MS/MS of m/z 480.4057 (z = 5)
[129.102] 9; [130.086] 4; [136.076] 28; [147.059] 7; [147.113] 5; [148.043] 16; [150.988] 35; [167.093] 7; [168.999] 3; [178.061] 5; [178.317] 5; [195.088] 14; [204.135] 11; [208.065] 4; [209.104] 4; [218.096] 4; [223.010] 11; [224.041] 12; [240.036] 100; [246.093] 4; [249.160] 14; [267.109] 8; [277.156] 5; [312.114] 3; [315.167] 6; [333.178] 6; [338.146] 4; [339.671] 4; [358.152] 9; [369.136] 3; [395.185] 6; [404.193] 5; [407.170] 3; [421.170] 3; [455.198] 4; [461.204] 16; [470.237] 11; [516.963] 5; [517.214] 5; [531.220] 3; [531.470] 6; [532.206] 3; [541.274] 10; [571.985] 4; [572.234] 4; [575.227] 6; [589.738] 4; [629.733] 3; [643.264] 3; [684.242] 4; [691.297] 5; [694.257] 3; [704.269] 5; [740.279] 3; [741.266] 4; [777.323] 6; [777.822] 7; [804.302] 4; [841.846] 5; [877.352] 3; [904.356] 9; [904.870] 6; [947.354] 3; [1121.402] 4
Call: LYGHC[Propionamide]AEGDC[Propionamide]REDEHAHEGK
Probability correct: 0.99
PTMs: propionamide on C5 and propionamide on C10 | Molecular formula: C97H144N32O36S2 | Precursor mass error: +2.4 ppm | Bonds covered: 12 of 19 | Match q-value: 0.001 | Termini: one end was not made by the enzyme
Peak assignments:
m/z 136.076: immonium Y
m/z 461.204: y11+++
m/z 249.160: a2
m/z 204.135: y2
m/z 470.237: y4
m/z 541.274: y5
m/z 129.102: y1-H2O
m/z 358.152: YGH internal
m/z 777.822: y13++ iso1
m/z 167.093: y3++
m/z 333.178: y3
m/z 395.185: y7-H2O++
m/z 575.227: DC[Propionamide]RE internal
m/z 315.167: y3-H2O
m/z 777.323: y13++
m/z 691.297: y11++
m/z 277.156: b2
m/z 841.846: y14++
m/z 147.113: y1
m/z 404.193: y7++
m/z 130.086: y1-NH3
m/z 339.671: y6++
m/z 338.146: EHA internal
m/z 643.264: y16+++
m/z 369.136: GHC[Propionamide] internal
m/z 531.220: b13+++

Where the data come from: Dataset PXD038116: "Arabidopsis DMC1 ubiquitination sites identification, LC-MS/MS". Sample details: organism: Arabidopsis thaliana; material: recombinant DMC1 protein purified from Escherichia coli; treatment: in vitro ubiquitination assay. Protein cleavage by trypsin. Data acquired on Orbitrap Fusion Lumos.